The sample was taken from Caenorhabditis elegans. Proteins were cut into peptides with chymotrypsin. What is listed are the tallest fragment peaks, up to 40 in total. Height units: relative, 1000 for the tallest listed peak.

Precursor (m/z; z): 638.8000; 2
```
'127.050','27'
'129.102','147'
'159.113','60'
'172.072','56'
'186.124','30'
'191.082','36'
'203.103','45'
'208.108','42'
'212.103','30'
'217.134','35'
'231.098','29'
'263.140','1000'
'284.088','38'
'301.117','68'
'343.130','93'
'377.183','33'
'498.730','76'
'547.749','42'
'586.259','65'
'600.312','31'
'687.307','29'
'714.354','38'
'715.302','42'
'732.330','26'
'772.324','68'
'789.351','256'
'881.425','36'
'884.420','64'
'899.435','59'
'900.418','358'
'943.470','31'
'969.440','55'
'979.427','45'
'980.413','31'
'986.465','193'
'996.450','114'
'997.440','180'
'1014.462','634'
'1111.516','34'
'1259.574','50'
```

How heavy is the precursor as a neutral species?
The calculation (m/z − 1.00728) × 2 returns 1275.585 Da.

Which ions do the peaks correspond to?
y2 at 263.14, y3 at 377.18, b2 at 172.07, b3 at 301.12, b5 at 586.26, b6 at 715.30, b7 at 772.32, b8 at 900.42, b9 at 1014.46, b10 at 1111.52, b3-NH3 at 284.09, b9-H2O at 996.45, b9-NH3 at 997.44, b9-H2O^2 at 498.73, b10-NH3^2 at 547.75, a6 at 687.31, a9 at 986.47, internal-GK at 186.12, internal-NP at 212.10

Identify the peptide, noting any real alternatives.
GNEEREGKNPF
P(correct): 99%
Other contenders: none in contention

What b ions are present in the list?
b2, b3, b5, b6, b7, b8, b9 and b10.